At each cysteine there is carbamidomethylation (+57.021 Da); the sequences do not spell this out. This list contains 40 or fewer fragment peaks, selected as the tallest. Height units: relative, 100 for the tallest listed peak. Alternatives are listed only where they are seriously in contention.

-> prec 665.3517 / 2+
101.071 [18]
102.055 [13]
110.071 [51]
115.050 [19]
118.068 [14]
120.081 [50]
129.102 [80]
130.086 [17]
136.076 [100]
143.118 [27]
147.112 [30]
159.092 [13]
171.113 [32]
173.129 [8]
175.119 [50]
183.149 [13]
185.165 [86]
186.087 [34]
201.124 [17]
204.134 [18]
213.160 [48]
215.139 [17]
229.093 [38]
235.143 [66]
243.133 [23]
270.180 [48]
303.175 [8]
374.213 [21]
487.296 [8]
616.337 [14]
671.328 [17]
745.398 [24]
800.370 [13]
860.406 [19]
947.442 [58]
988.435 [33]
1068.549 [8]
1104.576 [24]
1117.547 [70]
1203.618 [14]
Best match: VLGLSDEELAQR
Confidence in the match: 0.99
Elemental formula: C56H96N16O21; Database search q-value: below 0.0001; Source protein: Clu domain-containing protein (LOC100806823, I1JWD6); Species: Glycine max; Neutral mass: 1328.689 Da; Residues the ladder does not order: V1-L2, D6-E7
Annotation: y1 +R at 175.119 | y2 +Q at 303.175 | y3 +A at 374.213 | y4 +L at 487.296 | y5 +E at 616.337 | y7 +DE at 860.406 | y8 +S at 947.442 | y10 +GL at 1117.547 | b2 +VL at 213.160 | b3 +G at 270.180 | a2 at 185.165 | imm Q at 101.071 | imm E at 102.055

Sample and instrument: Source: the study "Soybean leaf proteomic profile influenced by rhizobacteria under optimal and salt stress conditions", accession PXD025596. The sample was sourced from Glycine max. Proteolysis was carried out with trypsin. Instrument used: Q Exactive HF.